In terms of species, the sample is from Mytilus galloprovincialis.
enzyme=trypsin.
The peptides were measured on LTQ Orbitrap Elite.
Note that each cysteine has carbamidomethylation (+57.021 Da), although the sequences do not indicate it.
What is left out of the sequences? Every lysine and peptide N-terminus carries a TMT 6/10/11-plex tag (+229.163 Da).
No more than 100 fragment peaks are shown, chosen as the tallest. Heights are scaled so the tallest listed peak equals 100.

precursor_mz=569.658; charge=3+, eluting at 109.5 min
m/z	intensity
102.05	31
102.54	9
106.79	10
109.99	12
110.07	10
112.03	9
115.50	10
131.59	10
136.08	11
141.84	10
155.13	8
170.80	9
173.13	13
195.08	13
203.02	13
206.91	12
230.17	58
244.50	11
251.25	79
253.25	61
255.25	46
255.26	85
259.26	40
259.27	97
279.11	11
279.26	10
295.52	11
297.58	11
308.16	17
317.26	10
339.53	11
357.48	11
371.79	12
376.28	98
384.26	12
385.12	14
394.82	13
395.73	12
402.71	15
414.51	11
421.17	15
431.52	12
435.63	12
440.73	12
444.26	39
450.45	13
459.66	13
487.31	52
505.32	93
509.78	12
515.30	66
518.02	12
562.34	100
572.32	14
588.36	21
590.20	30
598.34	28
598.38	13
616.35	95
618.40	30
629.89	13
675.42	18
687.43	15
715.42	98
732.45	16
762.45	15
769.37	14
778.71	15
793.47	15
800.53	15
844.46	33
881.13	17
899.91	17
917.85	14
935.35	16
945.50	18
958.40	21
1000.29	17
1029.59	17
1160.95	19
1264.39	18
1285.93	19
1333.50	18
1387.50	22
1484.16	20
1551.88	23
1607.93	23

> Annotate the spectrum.
E immonium at 102.05 | intact tag at 230.17 | y1 at 376.28 | b2 at 444.26 | a3 at 487.31 | y2 at 505.32 | b3 at 515.30 | y3 at 562.34 | a4 at 588.36 | b4-H2O at 598.34 | b4 at 616.35 | y4 at 675.42 | a5 at 687.43 | b5 at 715.42 | y5 at 762.45 | b6 at 844.46 | b7 at 945.50

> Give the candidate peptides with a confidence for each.
VDATVETSLGEK
Match confidence: very high, 99%

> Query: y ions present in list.
y1, y2, y3, y4 and y5.

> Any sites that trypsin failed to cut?
Count: 0.

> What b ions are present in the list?
b2, b3, b4, b5, b6 and b7.

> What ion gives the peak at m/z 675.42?
That's y4 at m/z 675.42, in other words the last 4 residues (LGEK), charge 1+.